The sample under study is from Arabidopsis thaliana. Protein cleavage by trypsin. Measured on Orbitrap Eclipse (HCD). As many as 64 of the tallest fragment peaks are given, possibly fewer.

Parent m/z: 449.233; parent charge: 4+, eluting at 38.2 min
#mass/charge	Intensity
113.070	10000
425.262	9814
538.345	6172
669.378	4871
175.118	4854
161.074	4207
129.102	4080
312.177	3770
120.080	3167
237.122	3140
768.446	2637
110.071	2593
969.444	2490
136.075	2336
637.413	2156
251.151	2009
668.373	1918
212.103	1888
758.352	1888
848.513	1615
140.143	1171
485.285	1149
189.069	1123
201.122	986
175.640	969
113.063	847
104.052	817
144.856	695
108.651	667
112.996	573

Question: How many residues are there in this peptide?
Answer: Length: 15 residues.

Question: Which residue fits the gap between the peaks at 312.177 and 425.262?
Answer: Observed 113.085, residue mass 113.084, matched to leucine or isoleucine (L/I).

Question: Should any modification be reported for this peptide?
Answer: No reportable modification.

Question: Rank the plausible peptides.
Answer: GMTYLHNEPNVIIHR - 0.99

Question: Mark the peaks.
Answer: 425.262 [y3], 538.345 [y4], 175.118 [y1], 161.074 [a2], 312.177 [y2], 110.071 [imm. H], 136.075 [imm. Y], 637.413 [y5], 251.151 [LH internal], 212.103 [PN internal], 848.513 [y7], 189.069 [b2], 104.052 [imm. M]

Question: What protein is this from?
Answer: Serine/threonine-protein kinase VIK (VIK, Q9XI87), residues 270 to 284.

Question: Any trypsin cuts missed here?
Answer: The peptide contains none.

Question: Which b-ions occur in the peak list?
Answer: b2.

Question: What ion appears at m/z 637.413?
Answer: The ion y5 gives the peak at m/z 637.413; it corresponds to the last 5 residues (VIIHR), charge 1+.